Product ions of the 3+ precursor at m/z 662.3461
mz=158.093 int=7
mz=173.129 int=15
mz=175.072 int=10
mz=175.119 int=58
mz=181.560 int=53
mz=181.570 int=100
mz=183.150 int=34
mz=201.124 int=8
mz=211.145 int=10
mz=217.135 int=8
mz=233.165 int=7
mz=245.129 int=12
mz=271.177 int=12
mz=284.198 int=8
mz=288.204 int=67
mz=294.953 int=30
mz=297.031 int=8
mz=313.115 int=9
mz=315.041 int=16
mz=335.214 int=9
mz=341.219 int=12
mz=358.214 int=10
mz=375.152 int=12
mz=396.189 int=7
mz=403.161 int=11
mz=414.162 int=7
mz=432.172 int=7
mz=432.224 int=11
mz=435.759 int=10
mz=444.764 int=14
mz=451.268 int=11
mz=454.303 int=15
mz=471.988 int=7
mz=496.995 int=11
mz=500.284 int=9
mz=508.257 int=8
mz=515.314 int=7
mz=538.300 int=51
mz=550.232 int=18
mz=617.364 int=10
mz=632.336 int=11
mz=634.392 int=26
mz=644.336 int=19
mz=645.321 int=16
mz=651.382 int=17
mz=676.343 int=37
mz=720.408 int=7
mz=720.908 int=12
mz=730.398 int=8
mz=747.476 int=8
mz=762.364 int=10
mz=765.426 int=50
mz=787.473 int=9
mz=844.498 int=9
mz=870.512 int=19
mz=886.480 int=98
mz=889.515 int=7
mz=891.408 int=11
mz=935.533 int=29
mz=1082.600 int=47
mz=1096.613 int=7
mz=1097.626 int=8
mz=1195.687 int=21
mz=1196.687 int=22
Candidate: DSQTNPFIFK[Acetyl]NISYLR
Confidence in the match: almost certain, 99%
Also possible: none
Elemental formula: C91H137N23O27 | Precursor mass error: +5.6 ppm | Share of listed intensity explained: 38% | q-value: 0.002 | Source protein: Endoribonuclease YSH1 (YSH1, Q06224) | Residues: 307-322 | Observed mass: 1984.016 Da
Annotated peaks:
158.093 y(1)-NH3
175.072 a(2)
175.119 y(1)
271.177 y(2)-NH3
288.204 y(2)
313.115 b(3)-H2O
358.214 int(PFI)
414.162 b(4)-H2O
432.172 b(4)
432.224 int(FK[Acetyl]N)
451.268 y(3)
538.300 y(4)
651.382 y(5)
720.408 y(11)++
720.908 y(11)++ 13C
765.426 y(6)
935.533 y(7)
1082.600 y(8)
1195.687 y(9)
1196.687 y(9) 13C

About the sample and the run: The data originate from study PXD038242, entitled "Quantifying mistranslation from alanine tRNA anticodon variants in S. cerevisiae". Source organism: Saccharomyces cerevisiae. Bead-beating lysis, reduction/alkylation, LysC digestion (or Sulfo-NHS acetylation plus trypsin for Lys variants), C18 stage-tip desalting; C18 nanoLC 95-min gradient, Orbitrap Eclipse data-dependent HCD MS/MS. Conditions of this sample: material: cells; medium: medium lacking leucine and uracil. Proteolysis: trypsin. Fragmentation was carried out by HCD, with Orbitrap Eclipse as the instrument.